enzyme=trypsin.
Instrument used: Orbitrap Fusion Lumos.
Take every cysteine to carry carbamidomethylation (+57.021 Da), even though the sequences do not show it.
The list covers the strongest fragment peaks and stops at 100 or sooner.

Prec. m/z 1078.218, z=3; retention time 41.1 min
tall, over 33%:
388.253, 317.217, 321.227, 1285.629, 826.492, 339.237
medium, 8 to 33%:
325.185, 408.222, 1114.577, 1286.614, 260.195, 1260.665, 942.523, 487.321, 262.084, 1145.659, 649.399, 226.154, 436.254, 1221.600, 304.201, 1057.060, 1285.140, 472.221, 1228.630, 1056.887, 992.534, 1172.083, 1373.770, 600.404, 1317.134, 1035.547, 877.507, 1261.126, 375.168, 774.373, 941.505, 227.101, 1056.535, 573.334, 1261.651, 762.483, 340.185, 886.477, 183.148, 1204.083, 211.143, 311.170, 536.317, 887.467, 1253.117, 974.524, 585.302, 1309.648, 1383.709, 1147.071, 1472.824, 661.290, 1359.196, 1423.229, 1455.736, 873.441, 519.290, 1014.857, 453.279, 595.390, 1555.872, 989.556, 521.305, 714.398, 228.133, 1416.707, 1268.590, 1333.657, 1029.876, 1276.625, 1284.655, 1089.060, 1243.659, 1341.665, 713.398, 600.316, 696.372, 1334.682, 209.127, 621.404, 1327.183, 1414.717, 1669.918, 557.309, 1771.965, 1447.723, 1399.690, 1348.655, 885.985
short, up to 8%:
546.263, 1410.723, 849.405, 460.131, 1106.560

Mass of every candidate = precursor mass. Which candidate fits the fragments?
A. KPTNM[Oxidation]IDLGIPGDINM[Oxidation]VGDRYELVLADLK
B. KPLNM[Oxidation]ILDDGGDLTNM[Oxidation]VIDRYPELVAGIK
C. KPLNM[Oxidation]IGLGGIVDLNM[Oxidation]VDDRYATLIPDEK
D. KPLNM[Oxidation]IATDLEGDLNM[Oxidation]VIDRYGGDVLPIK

B
Matching b and y ions: 3 for A, 21 for B, 10 for C and 8 for D.

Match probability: 99%
Identified fragments:
int PL-CO: 183.148
b2-NH3+: 209.127
int PL: 211.143
b2+: 226.154
int PE: 227.101
int LN: 228.133
y2+: 260.195
int NM[Oxidation]: 262.084
y3+: 317.217
b3-H2O+: 321.227
int PLN: 325.185
b3+: 339.237
int PEL: 340.185
int LNM[Oxidation]: 375.168
y4+: 388.253
b4-NH3+: 436.254
b4+: 453.279
int PLNM[Oxidation]: 472.221
y5+: 487.321
b5-CH4SO+: 536.317
int RYPE: 546.263
y10++: 573.334
int PLNM[Oxidation]I: 585.302
b5+: 600.316
y6+: 600.404
b6-CH4SO+: 649.399
b6-NH3+: 696.372
b6+: 713.398
b7-CH4SO+: 762.483
b8-CH4SO+: 877.507
b8+: 941.505
y17-CH4SO++: 942.523
y17++: 974.524
y9+: 989.556
b9-CH4SO+: 992.534
b9+: 1056.535
parent-CH4SO+++: 1056.887
y20-CH4SO++: 1057.060
y20++: 1089.060
y10+: 1145.659
b21++: 1204.083
b12-CH4SO+: 1221.600
y11-NH3+: 1243.659
b23++: 1317.134
b13-CH4SO+: 1334.682
y12+: 1373.770
y26++: 1447.723
y14-CH4SO+: 1555.872
y15-CH4SO+: 1669.918